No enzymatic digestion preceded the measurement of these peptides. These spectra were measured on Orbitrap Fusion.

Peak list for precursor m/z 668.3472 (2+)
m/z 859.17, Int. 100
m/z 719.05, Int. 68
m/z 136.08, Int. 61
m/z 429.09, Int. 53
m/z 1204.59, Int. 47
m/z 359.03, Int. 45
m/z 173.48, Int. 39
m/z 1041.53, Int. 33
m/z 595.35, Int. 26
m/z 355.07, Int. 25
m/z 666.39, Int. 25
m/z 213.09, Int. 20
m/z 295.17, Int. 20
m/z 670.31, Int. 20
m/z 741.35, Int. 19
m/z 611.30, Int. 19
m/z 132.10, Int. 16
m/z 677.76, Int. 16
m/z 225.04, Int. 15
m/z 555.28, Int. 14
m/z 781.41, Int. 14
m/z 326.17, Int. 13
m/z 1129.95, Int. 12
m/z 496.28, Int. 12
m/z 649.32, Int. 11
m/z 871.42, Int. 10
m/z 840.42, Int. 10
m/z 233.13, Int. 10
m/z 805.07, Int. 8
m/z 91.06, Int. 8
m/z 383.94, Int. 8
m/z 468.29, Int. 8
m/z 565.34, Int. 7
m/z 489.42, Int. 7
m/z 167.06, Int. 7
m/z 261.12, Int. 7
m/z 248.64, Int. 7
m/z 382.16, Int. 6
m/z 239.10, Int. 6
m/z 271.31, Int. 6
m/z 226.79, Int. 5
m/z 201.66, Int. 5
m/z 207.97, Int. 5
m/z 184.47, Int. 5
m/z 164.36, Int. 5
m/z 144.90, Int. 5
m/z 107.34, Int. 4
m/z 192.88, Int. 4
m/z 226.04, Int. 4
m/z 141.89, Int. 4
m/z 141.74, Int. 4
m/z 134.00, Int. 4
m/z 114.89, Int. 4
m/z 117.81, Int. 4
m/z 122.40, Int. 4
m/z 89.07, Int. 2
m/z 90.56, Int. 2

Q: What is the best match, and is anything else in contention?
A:
1. GLPDLVADPYYI (confidence 0.99)

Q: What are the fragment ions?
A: y1 at 132.10, Imm-Y at 136.08, y2 at 295.17, LPD internal at 326.17, a5 at 468.29, b5 at 496.28, y4 at 555.28, b6 at 595.35, PDLVAD internal at 611.30, b7 at 666.39, y5 at 670.31, y6 at 741.35, b8 at 781.41, y7 at 840.42, b10 at 1041.53, b11 at 1204.59

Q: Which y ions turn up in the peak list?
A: y1, y2, y4, y5, y6 and y7.

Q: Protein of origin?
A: Protein-lysine 6-oxidase (LOX, P28300), residues 211 to 222.

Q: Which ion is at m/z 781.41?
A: The ion at m/z 781.41 is b8, corresponding to the first 8 residues (GLPDLVAD), charge 1+.